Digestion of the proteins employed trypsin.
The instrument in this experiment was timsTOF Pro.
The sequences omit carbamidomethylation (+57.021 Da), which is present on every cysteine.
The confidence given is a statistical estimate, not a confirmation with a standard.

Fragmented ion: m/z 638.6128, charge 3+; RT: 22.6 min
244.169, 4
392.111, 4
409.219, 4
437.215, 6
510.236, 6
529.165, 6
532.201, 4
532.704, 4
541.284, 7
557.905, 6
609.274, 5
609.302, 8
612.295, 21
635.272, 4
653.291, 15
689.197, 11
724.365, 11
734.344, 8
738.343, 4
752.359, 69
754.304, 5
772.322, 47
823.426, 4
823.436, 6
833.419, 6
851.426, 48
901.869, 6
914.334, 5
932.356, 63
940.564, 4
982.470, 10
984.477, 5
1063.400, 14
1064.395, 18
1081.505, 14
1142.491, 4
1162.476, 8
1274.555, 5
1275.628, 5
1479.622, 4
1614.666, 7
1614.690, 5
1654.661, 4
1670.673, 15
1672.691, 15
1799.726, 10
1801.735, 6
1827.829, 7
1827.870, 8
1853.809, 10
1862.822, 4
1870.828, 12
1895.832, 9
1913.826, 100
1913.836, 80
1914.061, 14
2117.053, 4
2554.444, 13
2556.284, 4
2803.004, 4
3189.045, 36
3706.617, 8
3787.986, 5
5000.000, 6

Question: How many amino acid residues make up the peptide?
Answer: It has 16 residues.

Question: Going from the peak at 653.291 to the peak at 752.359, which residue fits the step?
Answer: Observed difference: 99.068. Matching residue: valine (V). Residue mass: 99.068.

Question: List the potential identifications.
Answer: LEGHTDVVMCCACHPK
Estimated confidence: almost certain, 99%

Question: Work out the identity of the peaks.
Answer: y(2) = 244.169; y(5) = 612.295; y(6) = 772.322; y(7) = 932.356; y(8) = 1063.400; y(8)^2+ = 532.201; y(9) = 1162.476; y(13) = 1614.666; y(14)^3+ = 557.905; b(4) = 437.215; b(6) = 653.291; b(7) = 752.359; b(8) = 851.426; b(9) = 982.470; b(10) = 1142.491; b(14) = 1670.673; y(14)-NH3 = 1654.661; b(6)-H2O = 635.272; b(7)-H2O = 734.344; b(8)-H2O = 833.419; a(4) = 409.219; a(7) = 724.365; a(8) = 823.436; parent = 1913.826; int(CACH) = 529.165; y(8)^2+ 13C = 532.704; y(8) 13C = 1064.395